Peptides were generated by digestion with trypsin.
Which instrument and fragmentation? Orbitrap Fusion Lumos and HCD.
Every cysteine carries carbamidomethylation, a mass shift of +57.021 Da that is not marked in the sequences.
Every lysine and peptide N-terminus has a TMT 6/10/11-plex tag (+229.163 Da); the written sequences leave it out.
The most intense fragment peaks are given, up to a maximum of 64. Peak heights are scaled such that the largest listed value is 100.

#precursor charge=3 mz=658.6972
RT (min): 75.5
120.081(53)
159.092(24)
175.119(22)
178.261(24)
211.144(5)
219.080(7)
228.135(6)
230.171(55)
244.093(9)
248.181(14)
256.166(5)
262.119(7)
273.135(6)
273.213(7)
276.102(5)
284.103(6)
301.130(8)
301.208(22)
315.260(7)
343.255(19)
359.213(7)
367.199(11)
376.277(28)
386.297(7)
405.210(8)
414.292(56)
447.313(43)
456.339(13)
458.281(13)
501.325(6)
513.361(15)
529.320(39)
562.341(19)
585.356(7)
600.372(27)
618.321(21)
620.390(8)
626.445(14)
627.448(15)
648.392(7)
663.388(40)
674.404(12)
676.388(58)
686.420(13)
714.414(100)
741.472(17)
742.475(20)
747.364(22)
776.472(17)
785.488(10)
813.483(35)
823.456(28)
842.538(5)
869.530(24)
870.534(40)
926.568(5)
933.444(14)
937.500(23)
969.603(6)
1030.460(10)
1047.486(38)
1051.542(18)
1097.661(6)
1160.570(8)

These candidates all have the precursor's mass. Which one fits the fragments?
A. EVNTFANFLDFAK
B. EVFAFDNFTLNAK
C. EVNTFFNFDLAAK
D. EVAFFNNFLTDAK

D, sequence EVAFFNNFLTDAK. The counts of b and y ions that match are 4 for A, 6 for B, 4 for C and 12 for D.

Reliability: 99%
Peak identities: {"676.388": "b4", "230.171": "cleaved tag", "120.081": "F immonium", "447.313": "y2", "663.388": "y4", "529.320": "b3", "823.456": "b5", "376.277": "y1", "937.500": "b6", "562.341": "y3", "1051.542": "b7", "776.472": "y5", "458.281": "b2", "648.392": "a4", "359.213": "b1", "501.325": "a3"}
Likely interfering peptide: AIWNVINWENVTER, 3+, precursor 658.35. Ions: y1 175.119, y3 405.210, b2 414.292, b3 600.372, y5 618.321, b4 714.414, y6 747.364, b5 813.483, b6 926.568, y7 933.444, y8 1047.486, y9 1160.570